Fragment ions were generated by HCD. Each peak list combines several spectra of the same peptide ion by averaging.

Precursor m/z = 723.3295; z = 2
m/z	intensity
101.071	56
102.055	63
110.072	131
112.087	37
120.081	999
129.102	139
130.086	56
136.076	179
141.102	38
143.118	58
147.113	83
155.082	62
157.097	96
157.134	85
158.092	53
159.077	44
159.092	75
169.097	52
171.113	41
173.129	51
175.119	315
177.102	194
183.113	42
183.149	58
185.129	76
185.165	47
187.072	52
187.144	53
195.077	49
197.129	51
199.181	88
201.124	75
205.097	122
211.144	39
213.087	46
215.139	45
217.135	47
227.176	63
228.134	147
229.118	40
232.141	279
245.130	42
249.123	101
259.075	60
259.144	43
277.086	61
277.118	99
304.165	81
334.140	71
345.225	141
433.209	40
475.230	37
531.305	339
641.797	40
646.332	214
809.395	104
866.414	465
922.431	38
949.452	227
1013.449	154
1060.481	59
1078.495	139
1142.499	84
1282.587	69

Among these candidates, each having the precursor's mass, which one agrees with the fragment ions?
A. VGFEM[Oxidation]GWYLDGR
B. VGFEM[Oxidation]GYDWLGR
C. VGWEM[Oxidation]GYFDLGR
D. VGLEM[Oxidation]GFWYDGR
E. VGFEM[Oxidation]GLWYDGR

B

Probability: 99%
Fragment assignments: 102.055 -> immonium E; 112.087 -> immonium R-NH3; 120.081 -> immonium F; 129.102 -> a(2); 136.076 -> immonium Y; 143.118 -> LG-CO internal; 157.097 -> b(2); 158.092 -> y(1)-NH3; 159.092 -> immonium W; 171.113 -> LG internal; 175.119 -> y(1); 177.102 -> GF-CO internal; 205.097 -> GF internal; 232.141 -> y(2); 249.123 -> FE-CO internal; 259.075 -> EM[Oxidation]-H2O internal; 277.086 -> EM[Oxidation] internal; 277.118 -> FE internal; 304.165 -> b(3); 334.140 -> GFE internal; 345.225 -> y(3); 433.209 -> b(4); 531.305 -> y(4); 646.332 -> y(5); 809.395 -> y(6); 866.414 -> y(7); 949.452 -> y(8)-CH4SO; 1013.449 -> y(8); 1078.495 -> y(9)-CH4SO; 1142.499 -> y(9); 1282.587 -> y(11)-CH4SO